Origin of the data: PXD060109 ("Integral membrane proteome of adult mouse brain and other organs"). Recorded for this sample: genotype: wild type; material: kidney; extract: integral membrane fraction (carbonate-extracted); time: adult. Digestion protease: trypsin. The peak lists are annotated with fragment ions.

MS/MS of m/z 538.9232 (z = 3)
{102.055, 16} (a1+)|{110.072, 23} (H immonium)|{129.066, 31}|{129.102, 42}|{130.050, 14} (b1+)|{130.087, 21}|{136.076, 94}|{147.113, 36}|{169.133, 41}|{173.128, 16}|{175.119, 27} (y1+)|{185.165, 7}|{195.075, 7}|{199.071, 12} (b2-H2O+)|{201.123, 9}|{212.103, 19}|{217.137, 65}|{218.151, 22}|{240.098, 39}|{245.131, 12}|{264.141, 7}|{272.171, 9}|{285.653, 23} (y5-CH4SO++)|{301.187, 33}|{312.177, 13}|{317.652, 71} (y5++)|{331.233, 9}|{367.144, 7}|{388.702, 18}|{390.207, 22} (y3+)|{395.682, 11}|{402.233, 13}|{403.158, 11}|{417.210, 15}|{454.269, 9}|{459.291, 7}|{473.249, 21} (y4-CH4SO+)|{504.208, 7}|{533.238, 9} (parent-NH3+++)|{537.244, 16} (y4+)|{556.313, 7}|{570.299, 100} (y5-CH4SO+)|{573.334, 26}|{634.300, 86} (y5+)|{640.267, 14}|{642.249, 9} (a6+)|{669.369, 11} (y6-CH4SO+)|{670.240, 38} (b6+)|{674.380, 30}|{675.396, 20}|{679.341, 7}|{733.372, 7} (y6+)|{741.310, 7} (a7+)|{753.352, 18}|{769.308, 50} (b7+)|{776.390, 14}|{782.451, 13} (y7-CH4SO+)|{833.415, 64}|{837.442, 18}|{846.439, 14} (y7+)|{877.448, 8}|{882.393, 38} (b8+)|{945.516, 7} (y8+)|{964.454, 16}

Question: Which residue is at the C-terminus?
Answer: R, that is, arginine.

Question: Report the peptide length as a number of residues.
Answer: Residues: 14.

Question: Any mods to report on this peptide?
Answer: Yes, report acetylation on the N-terminus and oxidation on M11.

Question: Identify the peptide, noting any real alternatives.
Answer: {"[+42.0106]-SSSNDHVLVPM[+15.9949]SQR": 0.99}

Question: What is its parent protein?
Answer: Broad substrate specificity ATP-binding cassette transporter ABCG2 (Abcg2, Q7TMS5), residues 2 to 15.

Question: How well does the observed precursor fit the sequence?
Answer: Since the calculated m/z is 538.9229, the error works out to +0.6 ppm.